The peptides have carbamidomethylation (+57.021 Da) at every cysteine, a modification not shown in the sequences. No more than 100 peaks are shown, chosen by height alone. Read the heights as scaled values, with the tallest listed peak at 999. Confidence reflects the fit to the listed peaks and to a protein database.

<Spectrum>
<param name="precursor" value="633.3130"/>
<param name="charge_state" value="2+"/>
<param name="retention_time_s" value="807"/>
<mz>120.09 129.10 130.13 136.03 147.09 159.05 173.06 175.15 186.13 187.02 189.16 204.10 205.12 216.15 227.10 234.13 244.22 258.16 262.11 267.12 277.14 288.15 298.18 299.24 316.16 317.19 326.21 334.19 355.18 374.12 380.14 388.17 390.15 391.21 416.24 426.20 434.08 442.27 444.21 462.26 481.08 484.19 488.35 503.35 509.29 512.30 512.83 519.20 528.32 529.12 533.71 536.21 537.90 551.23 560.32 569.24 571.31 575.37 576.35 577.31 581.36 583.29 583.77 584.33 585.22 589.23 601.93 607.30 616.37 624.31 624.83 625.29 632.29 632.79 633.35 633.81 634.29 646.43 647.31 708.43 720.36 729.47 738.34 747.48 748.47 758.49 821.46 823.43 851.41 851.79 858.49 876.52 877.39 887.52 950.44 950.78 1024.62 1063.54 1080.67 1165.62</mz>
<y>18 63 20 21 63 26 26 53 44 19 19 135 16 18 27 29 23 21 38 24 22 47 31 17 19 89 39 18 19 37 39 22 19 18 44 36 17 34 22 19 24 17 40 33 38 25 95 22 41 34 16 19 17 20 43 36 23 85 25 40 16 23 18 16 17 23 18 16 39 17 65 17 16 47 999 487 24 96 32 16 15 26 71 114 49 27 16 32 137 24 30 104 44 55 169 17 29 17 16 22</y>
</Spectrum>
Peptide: GAGGM[+15.9949]ETASSILR (0.99)
Formula: C50H88N16O20S
Share of listed intensity explained: 19%
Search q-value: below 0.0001
Protein match: Homoserine dehydrogenase (Nmar_0696, A9A4A3)
Protein's organism: Nitrosopumilus maritimus
Neutral mass: 1264.611 Da
Residues the ladder does not order: G1-A2, S10-I11
Marked peaks: 129.10 (b2); 175.15 (y1); 186.13 (b3); 288.15 (y2); 390.15 (b5); 488.35 (y4); 512.30 (y9^2+); 519.20 (b6); 575.37 (y5); 576.35 (y5 isotope); 624.31 (parent-18^2+); 646.43 (y6); 647.31 (y6 isotope); 729.47 (y7-18); 747.48 (y7); 748.47 (y7 isotope); 858.49 (y8-18); 876.52 (y8); 877.39 (y8 isotope); 1080.67 (y10)

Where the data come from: Source species: Nitrosopumilus maritimus SCM1. Experimental condition: strain: SCM1; material: whole cells; medium: trace metal clean medium with 1 mM ammonia. Digested with trypsin. The instrument in this experiment was Orbitrap Fusion. Fragment masses are of low resolution, good to about 0.5 m/z.